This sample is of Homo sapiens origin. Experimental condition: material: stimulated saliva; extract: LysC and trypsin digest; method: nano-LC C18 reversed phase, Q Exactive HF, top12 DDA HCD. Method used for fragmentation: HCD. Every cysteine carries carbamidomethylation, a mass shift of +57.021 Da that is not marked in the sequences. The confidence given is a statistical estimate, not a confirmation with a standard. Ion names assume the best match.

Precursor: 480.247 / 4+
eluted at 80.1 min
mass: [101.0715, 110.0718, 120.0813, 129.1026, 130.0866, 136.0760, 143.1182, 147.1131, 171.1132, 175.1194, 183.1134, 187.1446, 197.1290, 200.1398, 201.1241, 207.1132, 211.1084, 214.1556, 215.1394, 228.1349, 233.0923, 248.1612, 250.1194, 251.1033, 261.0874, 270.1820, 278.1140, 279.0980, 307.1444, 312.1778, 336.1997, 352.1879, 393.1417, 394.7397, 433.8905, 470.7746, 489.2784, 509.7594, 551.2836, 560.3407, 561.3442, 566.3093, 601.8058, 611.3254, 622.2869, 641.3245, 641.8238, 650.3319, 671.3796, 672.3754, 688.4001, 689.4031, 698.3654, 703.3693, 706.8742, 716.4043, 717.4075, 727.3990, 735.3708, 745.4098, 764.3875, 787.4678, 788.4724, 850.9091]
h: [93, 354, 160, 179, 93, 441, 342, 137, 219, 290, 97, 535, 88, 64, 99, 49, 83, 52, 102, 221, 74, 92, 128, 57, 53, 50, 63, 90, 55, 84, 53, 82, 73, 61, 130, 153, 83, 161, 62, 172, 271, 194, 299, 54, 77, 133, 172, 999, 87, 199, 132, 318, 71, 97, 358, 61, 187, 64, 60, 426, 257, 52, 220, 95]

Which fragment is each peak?
H immonium at 110.0718, Y immonium at 136.0760, y1 at 175.1194, a2 at 200.1398, b2-NH3 at 211.1084, b2 at 228.1349, y2 at 312.1778, int NYD at 393.1417, y10³⁺ at 433.8905, y8²⁺ at 551.2836, y9²⁺ at 601.8058, y10-H2O²⁺ at 641.3245, y10-NH3²⁺ at 641.8238, y10²⁺ at 650.3319, y11-NH3²⁺ at 698.3654, y11²⁺ at 706.8742, y12²⁺ at 764.3875

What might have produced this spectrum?
  INYDLPTNRENYIHR | 99%

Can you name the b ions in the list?
b2.

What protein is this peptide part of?
Eukaryotic initiation factor 4A-I (EIF4A1, P60842), residues 345 to 359 (shared; other genes: 1).

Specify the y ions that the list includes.
y1, y2, y8, y9, y10, y11 and y12.